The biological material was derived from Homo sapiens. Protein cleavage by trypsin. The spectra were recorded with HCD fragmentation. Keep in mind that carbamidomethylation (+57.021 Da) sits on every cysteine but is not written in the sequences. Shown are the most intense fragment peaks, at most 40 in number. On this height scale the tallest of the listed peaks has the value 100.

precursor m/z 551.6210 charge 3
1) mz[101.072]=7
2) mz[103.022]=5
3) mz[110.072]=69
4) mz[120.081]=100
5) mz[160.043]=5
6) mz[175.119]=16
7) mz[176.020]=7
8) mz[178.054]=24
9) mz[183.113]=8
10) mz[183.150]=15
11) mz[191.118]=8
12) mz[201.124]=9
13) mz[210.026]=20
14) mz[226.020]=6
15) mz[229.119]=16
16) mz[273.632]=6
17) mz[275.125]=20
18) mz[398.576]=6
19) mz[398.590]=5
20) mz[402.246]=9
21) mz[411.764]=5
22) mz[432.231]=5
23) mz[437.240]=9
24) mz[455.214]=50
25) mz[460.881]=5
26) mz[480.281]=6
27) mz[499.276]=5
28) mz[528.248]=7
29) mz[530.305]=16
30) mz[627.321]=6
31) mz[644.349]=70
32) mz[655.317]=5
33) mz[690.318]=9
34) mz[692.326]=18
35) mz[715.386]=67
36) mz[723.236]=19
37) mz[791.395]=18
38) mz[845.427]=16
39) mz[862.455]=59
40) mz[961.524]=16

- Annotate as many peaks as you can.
  F immonium = 120.081; y5 = 644.349; y6 = 715.386; y7 = 862.455; b6 = 692.326; b7 = 791.395; y7-17 = 845.427; y8 = 961.524; b2 = 229.119; y4 = 530.305; y1 = 175.119; a2 = 201.124; y3 = 402.246; Q immonium = 101.072; y5-17 = 627.321

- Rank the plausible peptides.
  1. LDSFTQVFANQNLR	99%

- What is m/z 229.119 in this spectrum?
  The ion b2 gives the peak at m/z 229.119; it corresponds to the first 2 residues (LD), charge 1+.

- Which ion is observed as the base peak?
  m/z 120.081 is F immonium: the immonium ion of phenylalanine.